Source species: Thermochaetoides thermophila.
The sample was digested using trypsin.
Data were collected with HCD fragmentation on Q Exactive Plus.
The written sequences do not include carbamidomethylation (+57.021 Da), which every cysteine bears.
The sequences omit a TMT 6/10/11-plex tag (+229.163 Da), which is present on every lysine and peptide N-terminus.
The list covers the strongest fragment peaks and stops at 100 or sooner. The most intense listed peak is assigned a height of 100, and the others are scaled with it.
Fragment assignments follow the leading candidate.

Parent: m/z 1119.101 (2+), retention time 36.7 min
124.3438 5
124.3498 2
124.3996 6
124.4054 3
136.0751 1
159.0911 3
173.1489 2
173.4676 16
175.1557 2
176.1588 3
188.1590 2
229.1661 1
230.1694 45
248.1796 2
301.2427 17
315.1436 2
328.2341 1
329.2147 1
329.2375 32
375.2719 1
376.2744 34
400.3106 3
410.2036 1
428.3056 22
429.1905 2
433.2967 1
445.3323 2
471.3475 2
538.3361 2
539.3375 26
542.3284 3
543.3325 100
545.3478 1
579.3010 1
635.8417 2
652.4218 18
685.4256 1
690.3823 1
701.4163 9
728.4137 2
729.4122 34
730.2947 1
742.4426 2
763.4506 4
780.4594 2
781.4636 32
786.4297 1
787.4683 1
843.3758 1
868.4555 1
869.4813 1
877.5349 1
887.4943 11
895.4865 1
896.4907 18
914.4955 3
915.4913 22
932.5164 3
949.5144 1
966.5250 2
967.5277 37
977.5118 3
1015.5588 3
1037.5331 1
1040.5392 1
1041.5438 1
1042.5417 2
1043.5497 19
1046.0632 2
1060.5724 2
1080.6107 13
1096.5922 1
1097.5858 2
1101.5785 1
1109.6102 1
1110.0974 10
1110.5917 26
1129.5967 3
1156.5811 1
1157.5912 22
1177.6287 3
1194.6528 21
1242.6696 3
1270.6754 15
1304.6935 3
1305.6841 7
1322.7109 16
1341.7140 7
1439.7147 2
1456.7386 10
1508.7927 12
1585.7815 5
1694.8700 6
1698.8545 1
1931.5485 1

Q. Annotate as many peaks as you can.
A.
ion	m/z
imm(Y)	136.0751
imm(W)	159.0911
intact tag	230.1694
a1	301.2427
WQ internal	315.1436
b1	329.2375
y1	376.2744
a2	400.3106
b2	428.3056
WQN internal	429.1905
y2	539.3375
b3	543.3325
y3	652.4218
a4	701.4163
b4	729.4122
y4-H2O	763.4506
y4	781.4636
a5	887.4943
y5	896.4907
b5	915.4913
y6-H2O	949.5144
y6	967.5277
a6	1015.5588
b6	1043.5497
y7	1080.6107
precursor-H2O^2	1110.0974
precursor-NH3^2	1110.5917
a7	1129.5967
b7	1157.5912
y8-NH3	1177.6287
y8	1194.6528
b8	1270.6754
y9-H2O	1304.6935
y9-NH3	1305.6841
y9	1322.7109
b9	1341.7140
b10-NH3	1439.7147
b10	1456.7386
y10	1508.7927
b11	1585.7815
y11	1694.8700
b12	1698.8545

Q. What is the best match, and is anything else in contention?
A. VVDWWQNIADELYK, 0.99

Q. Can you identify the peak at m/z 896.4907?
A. m/z 896.4907 represents y5, namely the last 5 residues (DELYK), charge 1+.

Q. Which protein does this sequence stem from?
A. Alpha-glucuronidase (aguA, G0S1X2, Chaetomium thermophilum), residues 280 to 293.